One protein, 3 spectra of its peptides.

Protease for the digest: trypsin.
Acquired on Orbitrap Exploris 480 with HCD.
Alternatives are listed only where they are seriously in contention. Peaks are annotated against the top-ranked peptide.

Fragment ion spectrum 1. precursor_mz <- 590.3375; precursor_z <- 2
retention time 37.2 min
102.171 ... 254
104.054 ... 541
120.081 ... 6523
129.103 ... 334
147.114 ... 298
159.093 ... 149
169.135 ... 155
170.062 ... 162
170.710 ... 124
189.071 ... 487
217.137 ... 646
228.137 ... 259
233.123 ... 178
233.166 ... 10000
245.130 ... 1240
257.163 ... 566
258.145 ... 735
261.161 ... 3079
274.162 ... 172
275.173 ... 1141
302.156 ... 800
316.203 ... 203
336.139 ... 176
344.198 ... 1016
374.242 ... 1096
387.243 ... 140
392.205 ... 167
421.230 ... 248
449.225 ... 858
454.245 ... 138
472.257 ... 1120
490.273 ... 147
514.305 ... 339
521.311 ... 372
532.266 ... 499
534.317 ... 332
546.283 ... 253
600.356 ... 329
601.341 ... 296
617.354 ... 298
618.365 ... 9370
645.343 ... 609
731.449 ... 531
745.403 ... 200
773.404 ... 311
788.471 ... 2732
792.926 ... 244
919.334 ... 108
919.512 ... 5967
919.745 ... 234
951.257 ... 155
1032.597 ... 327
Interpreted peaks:
m/z 147.114: y1 +K
m/z 275.173: y2 +Q
m/z 374.242: y3 +V
m/z 521.311: y4 +F
m/z 618.365: y5 +P
m/z 731.449: y6 +I
m/z 788.471: y7 +G
m/z 919.512: y8 +M
m/z 1032.597: y9 +I
m/z 261.161: b2 +FI
m/z 392.205: b3 +M
m/z 449.225: b4 +G
m/z 129.103: y1-H2O
m/z 257.163: y2-H2O
m/z 258.145: y2-NH3
m/z 601.341: y5-NH3
m/z 233.166: a2
m/z 421.230: a4
m/z 189.071: int. MG
m/z 217.137: int. PF-CO
m/z 228.137: int. VQ
m/z 245.130: int. PF
m/z 302.156: int. IMG
m/z 344.198: int. PFV
m/z 472.257: int. PFVQ
m/z 104.054: immonium M
m/z 120.081: immonium F
Proposed peptide: FIMGIPFVQK
Certainty: 0.99

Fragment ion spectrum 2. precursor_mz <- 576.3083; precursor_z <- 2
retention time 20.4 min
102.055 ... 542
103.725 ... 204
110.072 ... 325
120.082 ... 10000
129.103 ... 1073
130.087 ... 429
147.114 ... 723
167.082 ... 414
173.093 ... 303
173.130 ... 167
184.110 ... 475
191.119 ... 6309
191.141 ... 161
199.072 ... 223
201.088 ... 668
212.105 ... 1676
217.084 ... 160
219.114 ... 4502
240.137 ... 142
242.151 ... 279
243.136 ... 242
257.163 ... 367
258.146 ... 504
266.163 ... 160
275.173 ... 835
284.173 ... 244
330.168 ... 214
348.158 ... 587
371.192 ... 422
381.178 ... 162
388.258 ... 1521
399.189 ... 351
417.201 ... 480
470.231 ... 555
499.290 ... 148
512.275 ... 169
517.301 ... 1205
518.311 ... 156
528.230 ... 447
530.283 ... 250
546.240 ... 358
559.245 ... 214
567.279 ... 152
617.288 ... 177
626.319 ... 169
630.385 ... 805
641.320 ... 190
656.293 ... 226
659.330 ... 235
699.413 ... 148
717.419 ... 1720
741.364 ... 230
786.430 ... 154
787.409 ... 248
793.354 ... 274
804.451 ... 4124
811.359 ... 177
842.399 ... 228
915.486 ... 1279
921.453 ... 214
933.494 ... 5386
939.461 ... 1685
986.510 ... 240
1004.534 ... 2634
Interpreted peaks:
m/z 147.114: y1 +K
m/z 275.173: y2 +Q
m/z 388.258: y3 +L
m/z 517.301: y4 +E
m/z 630.385: y5 +L
m/z 717.419: y6 +S
m/z 804.451: y7 +S
m/z 933.494: y8 +E
m/z 1004.534: y9 +A
m/z 219.114: b2 +FA
m/z 348.158: b3 +E
m/z 129.103: y1-H2O
m/z 130.087: y1-NH3
m/z 257.163: y2-H2O
m/z 258.146: y2-NH3
m/z 499.290: y4-H2O
m/z 699.413: y6-H2O
m/z 915.486: y8-H2O
m/z 191.119: a2
m/z 173.093: int. AE-CO
m/z 199.072: int. ES-H2O
m/z 201.088: int. AE
m/z 217.084: int. ES
m/z 242.151: int. LQ
m/z 243.136: int. LE
m/z 330.168: int. SLE
m/z 371.192: int. ELQ
m/z 417.201: int. ESSL
m/z 102.055: immonium E
m/z 120.082: immonium F
Proposed peptide: FAESSLELQK
Certainty: 0.90

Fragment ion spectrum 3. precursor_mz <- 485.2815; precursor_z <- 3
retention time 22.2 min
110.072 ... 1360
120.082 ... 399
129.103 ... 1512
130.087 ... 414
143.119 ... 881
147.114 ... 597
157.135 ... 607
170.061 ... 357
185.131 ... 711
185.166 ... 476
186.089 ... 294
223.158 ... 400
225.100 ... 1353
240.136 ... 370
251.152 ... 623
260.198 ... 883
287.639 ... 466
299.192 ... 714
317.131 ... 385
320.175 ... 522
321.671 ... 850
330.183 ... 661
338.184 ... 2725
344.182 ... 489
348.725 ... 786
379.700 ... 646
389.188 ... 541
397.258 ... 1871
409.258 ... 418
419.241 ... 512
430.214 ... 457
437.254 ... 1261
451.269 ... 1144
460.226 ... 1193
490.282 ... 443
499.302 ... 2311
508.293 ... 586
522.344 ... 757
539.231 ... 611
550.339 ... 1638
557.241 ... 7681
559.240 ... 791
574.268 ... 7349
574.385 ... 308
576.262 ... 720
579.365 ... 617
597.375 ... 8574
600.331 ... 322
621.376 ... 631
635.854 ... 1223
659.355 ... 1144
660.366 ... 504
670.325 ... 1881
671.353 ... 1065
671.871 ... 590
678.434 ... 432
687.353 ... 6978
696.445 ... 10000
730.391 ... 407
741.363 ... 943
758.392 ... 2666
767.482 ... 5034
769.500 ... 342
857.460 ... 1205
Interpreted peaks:
m/z 147.114: y1 +K
m/z 260.198: y2 +L
m/z 397.258: y3 +H
m/z 597.375: y5 +LS
m/z 299.192: y5^2
m/z 696.445: y6 +V
m/z 348.725: y6^2
m/z 767.482: y7 +A
m/z 389.188: b3 +KEM
m/z 460.226: b4 +A
m/z 574.268: b5 +N
m/z 287.639: b5^2
m/z 687.353: b6 +I
m/z 344.182: b6^2
m/z 758.392: b7 +A
m/z 379.700: b7^2
m/z 857.460: b8 +V
m/z 129.103: y1-H2O
m/z 130.087: y1-NH3
m/z 579.365: y5-H2O
m/z 678.434: y6-H2O
m/z 240.136: b2-H2O
m/z 557.241: b5-NH3
m/z 670.325: b6-NH3
m/z 741.363: b7-NH3
m/z 659.355: a6
m/z 730.391: a7
m/z 157.135: int. IA-CO
m/z 185.131: int. IA
m/z 186.089: int. AN
m/z 223.158: int. HL-CO
m/z 225.100: int. SH
m/z 251.152: int. HL
m/z 317.131: int. MAN
m/z 320.175: int. LSH-H2O
m/z 338.184: int. LSH
m/z 430.214: int. MANI
m/z 437.254: int. VLSH
m/z 451.269: int. LSHL
m/z 110.072: immonium H
Proposed peptide: KEMANIAVLSHLK
Certainty: 0.99

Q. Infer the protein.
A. TolC family protein (C3Y92_01715, A0A4P6HH02, Solidesulfovibrio carbinolicus).

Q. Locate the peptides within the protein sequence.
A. KEMANIAVLSHLK (229-241), FIMGIPFVQK (325-334), FAESSLELQK (477-486).

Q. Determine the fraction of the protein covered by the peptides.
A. Coverage = 33/554 residues = 6%.